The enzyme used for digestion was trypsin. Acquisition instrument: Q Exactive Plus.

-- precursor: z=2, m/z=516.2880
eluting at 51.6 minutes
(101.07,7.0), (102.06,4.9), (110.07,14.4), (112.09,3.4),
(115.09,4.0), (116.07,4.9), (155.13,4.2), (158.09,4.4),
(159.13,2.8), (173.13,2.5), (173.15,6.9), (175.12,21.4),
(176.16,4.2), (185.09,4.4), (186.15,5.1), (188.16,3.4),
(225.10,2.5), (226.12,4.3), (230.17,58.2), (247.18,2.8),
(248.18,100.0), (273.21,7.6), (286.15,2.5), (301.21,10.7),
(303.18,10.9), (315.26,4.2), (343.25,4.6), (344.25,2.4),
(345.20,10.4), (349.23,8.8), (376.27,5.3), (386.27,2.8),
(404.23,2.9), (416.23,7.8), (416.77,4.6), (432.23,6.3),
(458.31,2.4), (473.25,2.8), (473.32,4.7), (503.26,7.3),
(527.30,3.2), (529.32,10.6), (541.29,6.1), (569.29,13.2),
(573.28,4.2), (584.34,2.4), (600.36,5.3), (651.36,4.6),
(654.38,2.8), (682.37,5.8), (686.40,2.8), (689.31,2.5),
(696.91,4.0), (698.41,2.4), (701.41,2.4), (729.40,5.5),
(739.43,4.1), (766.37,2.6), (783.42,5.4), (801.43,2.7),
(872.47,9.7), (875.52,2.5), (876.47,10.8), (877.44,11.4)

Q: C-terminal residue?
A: R, arginine.

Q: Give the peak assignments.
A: {"y1": 175.12, "y2": 303.18, "y3": 432.23, "y4": 503.26, "y6": 689.31, "b1": 343.25, "b3": 529.32, "b4": 600.36, "b5": 729.40, "y1-NH3": 158.09, "y2-NH3": 286.15, "a1": 315.26, "Q immonium": 101.07, "E immonium": 102.06, "R-NH3 immonium": 112.09, "cleaved tag": 230.17}

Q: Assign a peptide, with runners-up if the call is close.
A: [TMT6plex]-IADAEQR, 95%

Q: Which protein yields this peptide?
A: Keratin, type II cytoskeletal 5 (KRT5, P13647, Homo sapiens), residues 414 to 420 (other genes whose proteins hold it: 9).

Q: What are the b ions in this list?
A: b1, b3, b4 and b5.

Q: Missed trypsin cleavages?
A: Zero missed sites.